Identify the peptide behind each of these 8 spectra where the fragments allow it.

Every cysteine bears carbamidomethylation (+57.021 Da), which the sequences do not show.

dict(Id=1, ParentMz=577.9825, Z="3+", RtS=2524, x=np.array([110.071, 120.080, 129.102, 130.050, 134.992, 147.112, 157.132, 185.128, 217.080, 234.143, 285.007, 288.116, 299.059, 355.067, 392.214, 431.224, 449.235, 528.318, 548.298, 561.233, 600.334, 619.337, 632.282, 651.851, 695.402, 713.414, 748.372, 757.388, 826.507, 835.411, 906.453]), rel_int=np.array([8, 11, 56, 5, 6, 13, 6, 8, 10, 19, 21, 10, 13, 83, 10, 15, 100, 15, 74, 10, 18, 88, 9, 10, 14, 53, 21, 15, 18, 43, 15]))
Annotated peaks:
147.112 y1
234.143 y2
392.214 y4
449.235 y5
548.298 y6
619.337 y7
748.372 y8
835.411 y9
906.453 y10
651.851 y14++
129.102 y1-H2O
431.224 y5-H2O
157.132 int AL-CO
185.128 int AL
217.080 int SE
288.116 int ASE
Assignment: [Carbamyl]-RTEVALLASEAVGSASK
Certainty: 0.90
Next best: nothing close
Theoretical neutral mass: 1730.9163 Da
Mass error: +5.4 ppm
Intensity explained: 63%
Bond coverage: 10 of 16
Source protein: Kinesin-like protein KIF25 (KIF25, Q9UIL4)
Location: 156-172
Measured neutral mass: 1730.926 Da

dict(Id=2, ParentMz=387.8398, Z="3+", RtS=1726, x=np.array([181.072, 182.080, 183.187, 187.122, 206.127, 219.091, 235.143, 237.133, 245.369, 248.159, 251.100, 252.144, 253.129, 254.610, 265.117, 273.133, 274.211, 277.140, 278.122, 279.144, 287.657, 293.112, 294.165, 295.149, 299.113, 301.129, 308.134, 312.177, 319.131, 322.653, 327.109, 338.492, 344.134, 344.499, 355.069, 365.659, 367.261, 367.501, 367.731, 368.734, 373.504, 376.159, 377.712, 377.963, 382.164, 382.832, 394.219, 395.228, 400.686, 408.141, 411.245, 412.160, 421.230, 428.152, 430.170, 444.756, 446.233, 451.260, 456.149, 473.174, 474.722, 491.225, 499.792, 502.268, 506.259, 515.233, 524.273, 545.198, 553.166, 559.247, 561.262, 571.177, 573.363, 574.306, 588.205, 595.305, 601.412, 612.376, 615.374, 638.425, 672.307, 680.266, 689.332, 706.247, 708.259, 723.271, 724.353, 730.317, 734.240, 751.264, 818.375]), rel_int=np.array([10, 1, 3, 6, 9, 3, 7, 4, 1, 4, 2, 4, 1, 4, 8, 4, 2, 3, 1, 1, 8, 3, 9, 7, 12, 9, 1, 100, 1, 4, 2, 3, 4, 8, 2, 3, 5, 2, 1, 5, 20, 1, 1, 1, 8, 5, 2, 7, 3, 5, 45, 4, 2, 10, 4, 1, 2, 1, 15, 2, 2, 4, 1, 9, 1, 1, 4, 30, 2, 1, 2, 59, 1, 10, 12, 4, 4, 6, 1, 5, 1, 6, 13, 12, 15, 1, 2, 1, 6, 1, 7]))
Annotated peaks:
312.177 y2
411.245 y3
206.127 y3++
574.306 y4
287.657 y4++
689.332 y5
818.375 y6
491.225 y7++
181.072 b1
344.134 b2
473.174 b3
588.205 b4
751.264 b5
294.165 y2-H2O
295.149 y2-NH3
394.219 y3-NH3
279.144 y4-NH3++
672.307 y5-NH3
400.686 y6-H2O++
723.271 a5
382.164 precursor-NH3+++
408.141 int YED
Assignment: [Carbamyl]-HYEDYVHR
Certainty: 0.99
Next best: nothing close
Theoretical neutral mass: 1160.4999 Da
Mass error: -2.0 ppm
Intensity explained: 41%
Bond coverage: 6 of 7
Source protein: Probable ATP-dependent RNA helicase DDX46 (DDX46, Q7L014)
Location: 699-706
Measured neutral mass: 1160.498 Da

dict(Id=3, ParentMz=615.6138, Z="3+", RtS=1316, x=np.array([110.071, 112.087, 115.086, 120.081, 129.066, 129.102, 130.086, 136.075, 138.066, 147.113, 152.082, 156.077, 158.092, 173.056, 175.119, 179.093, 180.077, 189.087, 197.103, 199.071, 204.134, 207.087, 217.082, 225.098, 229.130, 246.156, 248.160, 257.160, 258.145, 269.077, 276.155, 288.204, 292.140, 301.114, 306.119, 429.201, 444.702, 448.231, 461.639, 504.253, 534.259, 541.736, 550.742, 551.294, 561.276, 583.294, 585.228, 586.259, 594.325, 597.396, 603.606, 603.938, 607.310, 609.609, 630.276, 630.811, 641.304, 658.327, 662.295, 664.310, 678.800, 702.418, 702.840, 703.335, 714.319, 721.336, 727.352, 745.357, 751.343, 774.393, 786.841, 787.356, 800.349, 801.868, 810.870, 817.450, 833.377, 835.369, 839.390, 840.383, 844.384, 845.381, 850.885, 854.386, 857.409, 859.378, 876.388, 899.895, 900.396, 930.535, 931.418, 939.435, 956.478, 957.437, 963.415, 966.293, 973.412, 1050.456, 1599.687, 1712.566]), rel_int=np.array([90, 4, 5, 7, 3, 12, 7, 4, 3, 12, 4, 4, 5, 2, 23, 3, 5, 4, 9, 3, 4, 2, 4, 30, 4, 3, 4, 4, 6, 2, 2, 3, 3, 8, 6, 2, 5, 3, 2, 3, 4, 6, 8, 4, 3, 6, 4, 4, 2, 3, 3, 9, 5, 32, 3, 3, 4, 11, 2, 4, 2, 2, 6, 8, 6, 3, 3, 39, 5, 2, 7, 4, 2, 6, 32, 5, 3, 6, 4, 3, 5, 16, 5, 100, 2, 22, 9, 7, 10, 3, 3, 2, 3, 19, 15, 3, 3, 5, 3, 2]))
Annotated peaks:
175.119 y1
246.156 y2
504.253 y5
561.276 y6
658.327 y7
745.357 y8
957.437 y10
630.811 y12++
702.840 y14++
810.870 y16++
854.386 y17++
225.098 b2
585.228 b6
444.702 b8++
550.742 b10++
1599.687 b16
800.349 b16++
158.092 y1-NH3
229.130 y2-NH3
641.304 y7-NH3
727.352 y8-H2O
939.435 y10-H2O
801.868 y16-H2O++
845.381 y17-H2O++
207.087 b2-H2O
541.736 b10-H2O++
662.295 b13-H2O++
197.103 a2
609.609 precursor-H2O+++
189.087 int SE-CO
199.071 int SE-H2O
217.082 int SE
448.231 int GSFR
110.071 H immonium
112.087 R-NH3 immonium
120.081 F immonium
Assignment: HSESGSFRPDSPGSGNAR
Certainty: 0.99
Next best: nothing close
Theoretical neutral mass: 1843.8198 Da
Mass error: -0.1 ppm
Intensity explained: 62%
Bond coverage: 11 of 17
Source protein: Fibrinogen alpha chain (FGA, P02671)
Location: 387-404
Measured neutral mass: 1843.820 Da

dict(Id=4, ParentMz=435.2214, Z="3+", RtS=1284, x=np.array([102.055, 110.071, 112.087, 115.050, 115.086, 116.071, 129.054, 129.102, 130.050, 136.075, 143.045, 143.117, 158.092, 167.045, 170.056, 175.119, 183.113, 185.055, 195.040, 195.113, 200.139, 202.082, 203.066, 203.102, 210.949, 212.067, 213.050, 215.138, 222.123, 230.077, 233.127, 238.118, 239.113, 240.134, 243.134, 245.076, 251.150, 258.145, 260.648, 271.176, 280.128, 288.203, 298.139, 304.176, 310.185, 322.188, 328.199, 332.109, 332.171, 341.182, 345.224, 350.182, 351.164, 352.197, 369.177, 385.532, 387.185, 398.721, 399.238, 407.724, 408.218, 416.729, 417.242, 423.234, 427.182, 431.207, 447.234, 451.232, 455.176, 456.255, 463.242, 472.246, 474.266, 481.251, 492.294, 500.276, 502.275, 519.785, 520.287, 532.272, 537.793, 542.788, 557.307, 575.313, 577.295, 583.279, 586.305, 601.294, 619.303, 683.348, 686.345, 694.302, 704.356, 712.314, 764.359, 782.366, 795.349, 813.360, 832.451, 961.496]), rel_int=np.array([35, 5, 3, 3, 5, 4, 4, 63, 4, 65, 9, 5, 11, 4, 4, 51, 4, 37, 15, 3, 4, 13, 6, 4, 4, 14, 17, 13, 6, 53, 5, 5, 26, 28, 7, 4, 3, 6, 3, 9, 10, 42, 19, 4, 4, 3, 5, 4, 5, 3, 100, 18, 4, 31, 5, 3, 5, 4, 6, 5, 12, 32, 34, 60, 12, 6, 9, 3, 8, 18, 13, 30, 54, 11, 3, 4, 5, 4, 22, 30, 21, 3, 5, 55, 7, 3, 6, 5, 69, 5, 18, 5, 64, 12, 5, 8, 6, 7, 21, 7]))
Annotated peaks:
175.119 y1
288.203 y2
345.224 y3
474.266 y4
575.313 y5
704.356 y6
832.451 y7
416.729 y7++
961.496 y8
481.251 y8++
537.793 y9++
230.077 b2
158.092 y1-NH3
271.176 y2-NH3
328.199 y3-NH3
456.255 y4-H2O
557.307 y5-H2O
686.345 y6-H2O
407.724 y7-H2O++
408.218 y7-NH3++
472.246 y8-H2O++
586.305 y10-NH3++
212.067 b2-H2O
213.050 b2-NH3
455.176 b4-NH3
712.314 b6-NH3
813.360 b7-NH3
202.082 a2
215.138 int LE-CO
240.134 int EK-H2O
243.134 int LE
258.145 int EK
369.177 int EKE-H2O
387.185 int EKE
102.055 E immonium
112.087 R-NH3 immonium
Assignment: DNLEKETEGLR
Certainty: 0.99
Next best: nothing close
Theoretical neutral mass: 1302.6416 Da
Mass error: +0.6 ppm
Intensity explained: 52%
Bond coverage: 9 of 10
Source protein: Apolipoprotein A-I (APOA1, P02647)
Location: 97-107
Measured neutral mass: 1302.642 Da

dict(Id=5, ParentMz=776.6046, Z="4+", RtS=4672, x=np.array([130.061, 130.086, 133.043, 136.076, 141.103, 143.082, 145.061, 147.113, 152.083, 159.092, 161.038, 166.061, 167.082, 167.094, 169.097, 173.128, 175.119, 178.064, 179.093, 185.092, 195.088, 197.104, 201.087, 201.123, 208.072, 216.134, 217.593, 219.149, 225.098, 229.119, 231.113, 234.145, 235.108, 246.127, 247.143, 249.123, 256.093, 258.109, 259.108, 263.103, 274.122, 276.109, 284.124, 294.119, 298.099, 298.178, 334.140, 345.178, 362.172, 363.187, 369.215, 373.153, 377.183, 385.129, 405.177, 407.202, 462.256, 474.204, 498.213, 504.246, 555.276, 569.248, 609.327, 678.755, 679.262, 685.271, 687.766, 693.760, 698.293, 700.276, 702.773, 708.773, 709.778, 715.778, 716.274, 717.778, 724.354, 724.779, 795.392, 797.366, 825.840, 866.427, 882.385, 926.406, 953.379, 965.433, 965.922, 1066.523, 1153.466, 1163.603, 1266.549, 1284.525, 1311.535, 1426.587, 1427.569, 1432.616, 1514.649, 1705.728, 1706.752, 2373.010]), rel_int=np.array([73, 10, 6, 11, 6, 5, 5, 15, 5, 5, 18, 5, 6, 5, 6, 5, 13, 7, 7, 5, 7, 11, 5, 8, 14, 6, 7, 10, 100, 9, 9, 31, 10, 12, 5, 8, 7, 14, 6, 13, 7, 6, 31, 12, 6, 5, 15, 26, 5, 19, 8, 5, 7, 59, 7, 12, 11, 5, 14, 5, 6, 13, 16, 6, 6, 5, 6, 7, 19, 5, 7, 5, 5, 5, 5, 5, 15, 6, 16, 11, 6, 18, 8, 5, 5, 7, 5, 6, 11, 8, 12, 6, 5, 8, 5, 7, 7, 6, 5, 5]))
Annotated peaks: none
Assignment: no confident match
Measured neutral mass: 3102.389 Da

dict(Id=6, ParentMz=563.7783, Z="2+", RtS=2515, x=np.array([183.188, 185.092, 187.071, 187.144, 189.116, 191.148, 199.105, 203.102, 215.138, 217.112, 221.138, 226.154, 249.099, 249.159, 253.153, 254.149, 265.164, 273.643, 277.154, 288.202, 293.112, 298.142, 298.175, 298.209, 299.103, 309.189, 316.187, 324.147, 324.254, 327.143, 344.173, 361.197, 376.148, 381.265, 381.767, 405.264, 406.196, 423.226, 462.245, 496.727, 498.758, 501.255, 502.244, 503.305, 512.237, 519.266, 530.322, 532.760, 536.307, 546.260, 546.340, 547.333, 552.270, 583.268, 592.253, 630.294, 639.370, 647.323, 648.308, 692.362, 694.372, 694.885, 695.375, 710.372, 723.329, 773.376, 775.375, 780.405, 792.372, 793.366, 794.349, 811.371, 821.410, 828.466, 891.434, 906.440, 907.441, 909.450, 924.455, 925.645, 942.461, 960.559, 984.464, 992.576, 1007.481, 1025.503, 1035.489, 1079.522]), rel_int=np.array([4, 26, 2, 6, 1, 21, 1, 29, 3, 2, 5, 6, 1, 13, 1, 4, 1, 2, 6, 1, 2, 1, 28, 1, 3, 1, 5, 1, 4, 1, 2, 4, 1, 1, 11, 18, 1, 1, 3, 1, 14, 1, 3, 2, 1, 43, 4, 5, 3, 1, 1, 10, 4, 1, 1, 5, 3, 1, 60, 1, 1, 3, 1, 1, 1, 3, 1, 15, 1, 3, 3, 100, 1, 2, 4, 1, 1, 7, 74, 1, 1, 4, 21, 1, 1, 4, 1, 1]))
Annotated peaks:
361.197 y2
462.245 y3
519.266 y4
648.308 y5
811.371 y6
924.455 y7
1025.503 y8
203.102 b2
316.187 b3
344.173 y2-NH3
501.255 y4-H2O
502.244 y4-NH3
630.294 y5-H2O
793.366 y6-H2O
794.349 y6-NH3
906.440 y7-H2O
185.092 b2-H2O
298.175 b3-H2O
187.071 int EG
187.144 int TL-CO
215.138 int TL
249.159 int LY-CO
277.154 int LY
293.112 int YE
406.196 int LYE
907.441 y7-H2O 13C
Assignment: TTLYEGTWR
Certainty: 0.99
Next best: nothing close
Theoretical neutral mass: 1125.5455 Da
Mass error: -3.0 ppm
Intensity explained: 65%
Bond coverage: 7 of 8
Source protein: Calpain-1 catalytic subunit (CAPN1, P07384)
Location: 368-376
Measured neutral mass: 1125.542 Da

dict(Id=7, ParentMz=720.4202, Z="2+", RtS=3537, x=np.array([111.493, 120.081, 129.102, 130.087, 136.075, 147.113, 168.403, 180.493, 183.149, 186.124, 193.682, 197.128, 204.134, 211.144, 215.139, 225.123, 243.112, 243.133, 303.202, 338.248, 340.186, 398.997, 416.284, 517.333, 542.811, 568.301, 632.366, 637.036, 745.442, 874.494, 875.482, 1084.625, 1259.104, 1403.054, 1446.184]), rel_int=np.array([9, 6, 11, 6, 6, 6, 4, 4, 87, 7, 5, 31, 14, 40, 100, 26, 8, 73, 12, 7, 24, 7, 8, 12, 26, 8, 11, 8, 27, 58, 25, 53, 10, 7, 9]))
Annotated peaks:
147.113 y1
204.134 y2
303.202 y3
416.284 y4
517.333 y5
632.366 y6
745.442 y7
874.494 y8
1084.625 y10
542.811 y10++
243.133 b2
129.102 y1-H2O
130.087 y1-NH3
186.124 y2-H2O
225.123 b2-H2O
215.139 a2
183.149 int LP-CO
211.144 int LP
340.186 int PIE
Assignment: ELLPIELDTLVGK
Certainty: 0.99
Next best: nothing close
Theoretical neutral mass: 1438.8283 Da
Mass error: -1.7 ppm
Intensity explained: 80%
Bond coverage: 10 of 12
Source protein: TGF-beta receptor type-2 (TGFBR2, P37173)
Location: 240-252
Measured neutral mass: 1438.826 Da

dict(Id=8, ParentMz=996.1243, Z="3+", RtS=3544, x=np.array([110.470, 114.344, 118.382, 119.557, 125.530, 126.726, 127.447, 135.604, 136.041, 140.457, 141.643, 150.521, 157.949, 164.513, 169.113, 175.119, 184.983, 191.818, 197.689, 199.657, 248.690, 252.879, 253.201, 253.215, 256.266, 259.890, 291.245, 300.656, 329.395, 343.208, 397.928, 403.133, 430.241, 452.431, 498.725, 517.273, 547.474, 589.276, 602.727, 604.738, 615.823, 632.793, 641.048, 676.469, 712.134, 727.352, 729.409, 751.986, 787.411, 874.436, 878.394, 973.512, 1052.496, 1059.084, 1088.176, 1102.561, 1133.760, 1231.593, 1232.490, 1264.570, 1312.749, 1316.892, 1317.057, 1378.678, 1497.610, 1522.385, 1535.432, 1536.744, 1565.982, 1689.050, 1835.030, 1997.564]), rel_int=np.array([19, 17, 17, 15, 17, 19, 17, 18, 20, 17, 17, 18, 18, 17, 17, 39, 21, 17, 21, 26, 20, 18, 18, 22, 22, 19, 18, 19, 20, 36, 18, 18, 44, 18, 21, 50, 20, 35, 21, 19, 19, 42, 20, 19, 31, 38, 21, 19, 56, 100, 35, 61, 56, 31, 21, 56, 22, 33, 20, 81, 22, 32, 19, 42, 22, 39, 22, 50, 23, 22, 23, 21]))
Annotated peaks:
175.119 y1
430.241 y4
517.273 y5
787.411 y8
874.436 y9
973.512 y10
1102.561 y11
1231.593 y12
1378.678 y13
1536.744 y15
727.352 b8
1052.496 b11
1264.570 b13
632.793 b13++
878.394 b17++
Assignment: SPGSGNARPNNPDWGTFEEVSGNVSPGTR
Certainty: 0.90
Next best: nothing close
Theoretical neutral mass: 2985.3601 Da
Mass error: -3.0 ppm
Intensity explained: 40%
Bond coverage: 13 of 28
Source protein: Fibrinogen alpha chain (FGA, P02671)
Location: 397-425
Measured neutral mass: 2985.351 Da

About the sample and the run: organism=Homo sapiens. Precursors were fragmented using HCD.